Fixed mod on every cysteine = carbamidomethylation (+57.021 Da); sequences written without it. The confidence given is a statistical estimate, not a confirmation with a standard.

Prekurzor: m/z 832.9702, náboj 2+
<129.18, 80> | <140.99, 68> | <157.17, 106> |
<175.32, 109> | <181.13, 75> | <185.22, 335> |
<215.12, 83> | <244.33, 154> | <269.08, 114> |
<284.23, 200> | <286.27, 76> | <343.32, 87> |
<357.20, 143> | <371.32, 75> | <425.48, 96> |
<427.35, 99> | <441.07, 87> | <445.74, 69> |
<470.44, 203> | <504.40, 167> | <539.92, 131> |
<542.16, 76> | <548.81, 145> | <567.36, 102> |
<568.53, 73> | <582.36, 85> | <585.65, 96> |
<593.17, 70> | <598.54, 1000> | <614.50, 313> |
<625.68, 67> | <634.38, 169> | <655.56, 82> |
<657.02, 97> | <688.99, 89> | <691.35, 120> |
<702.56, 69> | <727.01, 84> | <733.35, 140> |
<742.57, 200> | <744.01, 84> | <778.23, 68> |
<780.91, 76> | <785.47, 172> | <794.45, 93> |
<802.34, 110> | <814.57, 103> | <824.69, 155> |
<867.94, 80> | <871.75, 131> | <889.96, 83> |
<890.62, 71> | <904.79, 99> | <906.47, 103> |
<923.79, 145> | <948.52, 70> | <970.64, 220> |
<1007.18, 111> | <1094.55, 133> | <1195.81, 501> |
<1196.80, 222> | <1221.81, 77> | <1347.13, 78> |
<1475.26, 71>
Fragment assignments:
175.32	y1
614.50	y5
742.57	y6
970.64	y8
1195.81	y10
598.54	y10++
185.22	b2
284.23	b3
470.44	b5
567.36	b6
923.79	b9
625.68	b12++
286.27	y2-NH3
427.35	y7-H2O++
1221.81	a12
157.17	a2 or y1-H2O
1196.80	y10 M+1
Sequences that fit:
1. IAVADPKVEQPTLQR	almost certain, 99%
Modifications: none
Elemental formula: C73H125N21O23
Intensity explained: 46%
Bonds covered: 9 of 14
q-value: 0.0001
Measured neutral mass: 1663.926 Da
Order not fixed by the main ion series: I1-A2, A4-D5, V8-E9, P11-T12, L13-Q14

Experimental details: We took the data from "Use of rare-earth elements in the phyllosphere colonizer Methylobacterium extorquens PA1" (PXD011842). The sample was obtained from Methylorubrum extorquens PA1. Experimental condition: strain: PA1; material: bacterial cells. The proteins had been digested by trypsin. The measurements used Orbitrap Fusion as the mass spectrometer and HCD for fragmentation. Fragments were measured at unit resolution, so match them within 0.5 m/z.